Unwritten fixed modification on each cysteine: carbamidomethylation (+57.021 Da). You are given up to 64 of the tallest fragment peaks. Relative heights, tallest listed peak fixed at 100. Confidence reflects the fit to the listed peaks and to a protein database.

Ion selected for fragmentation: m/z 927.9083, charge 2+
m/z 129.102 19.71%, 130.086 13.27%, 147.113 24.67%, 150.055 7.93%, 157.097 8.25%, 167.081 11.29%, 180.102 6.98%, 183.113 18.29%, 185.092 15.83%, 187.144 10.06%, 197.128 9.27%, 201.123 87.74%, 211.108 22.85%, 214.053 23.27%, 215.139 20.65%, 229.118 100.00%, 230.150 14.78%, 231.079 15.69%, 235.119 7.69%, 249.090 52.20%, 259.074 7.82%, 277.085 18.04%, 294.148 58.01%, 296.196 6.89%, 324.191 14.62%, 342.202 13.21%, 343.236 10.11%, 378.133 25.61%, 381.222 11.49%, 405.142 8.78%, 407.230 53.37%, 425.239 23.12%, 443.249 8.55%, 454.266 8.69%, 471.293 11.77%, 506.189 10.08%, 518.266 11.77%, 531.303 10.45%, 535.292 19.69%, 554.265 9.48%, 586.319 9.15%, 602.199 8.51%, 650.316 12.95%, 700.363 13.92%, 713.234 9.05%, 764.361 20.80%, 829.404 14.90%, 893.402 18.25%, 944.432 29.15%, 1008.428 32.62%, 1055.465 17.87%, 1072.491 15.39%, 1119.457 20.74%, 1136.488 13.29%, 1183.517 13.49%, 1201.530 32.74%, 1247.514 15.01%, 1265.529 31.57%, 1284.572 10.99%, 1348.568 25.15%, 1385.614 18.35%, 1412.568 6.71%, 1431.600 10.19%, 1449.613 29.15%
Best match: EVITM(ox)EQDENDQLM(ox)K, secure
Elemental formula: C74H123N19O32S2
Calculated mass: 1853.8023 Da
Precursor mass error: -0.1 ppm
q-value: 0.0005
Residues whose order the peaks leave open: E1-V2
Peak annotations: 129.102 [y1-H2O], 130.086 [y1-NH3], 147.113 [y1], 187.144 [int(IT-CO)], 197.128 [int(IT-H2O)], 201.123 [a2], 211.108 [b2-H2O], 215.139 [int(IT)], 229.118 [b2], 230.150 [y2-CH4SO], 231.079 [int(TM(ox)-H2O)], 249.090 [int(TM(ox))], 259.074 [int(M(ox)E-H2O)], 277.085 [int(M(ox)E)], 294.148 [y2], 324.191 [b3-H2O], 342.202 [b3], 343.236 [y3-CH4SO], 378.133 [int(TM(ox)E)], 405.142 [int(M(ox)EQ)], 407.230 [y3], 425.239 [b4-H2O], 443.249 [b4], 471.293 [y4-CH4SO], 506.189 [int(TM(ox)EQ)], 518.266 [y4-NH3], 535.292 [y4], 586.319 [y5-CH4SO], 650.316 [y5], 700.363 [y6-CH4SO], 764.361 [y6], 829.404 [y7-CH4SO], 893.402 [y7], 944.432 [y8-CH4SO], 1008.428 [y8], 1072.491 [y9-CH4SO], 1119.457 [y9-NH3], 1136.488 [y9], 1201.530 [y10-CH4SO], 1247.514 [y10-H2O], 1265.529 [y10], 1348.568 [y11-CH4SO], 1412.568 [y11], 1449.613 [y12-CH4SO]

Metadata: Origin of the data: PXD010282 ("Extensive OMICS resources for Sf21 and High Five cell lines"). Species listed for the study: Spodoptera frugiperda and Trichoplusia ni. The sample: strain: Sf21; material: cells; extract: tryptic peptides, high pH reversed-phase prefractionated; method: MaxQuant Andromeda peak list, HCD FTMS. Enzyme: trypsin. These are deconvoluted peaks, so an ion of higher charge, the precursor included, can appear at its 1+ m/z.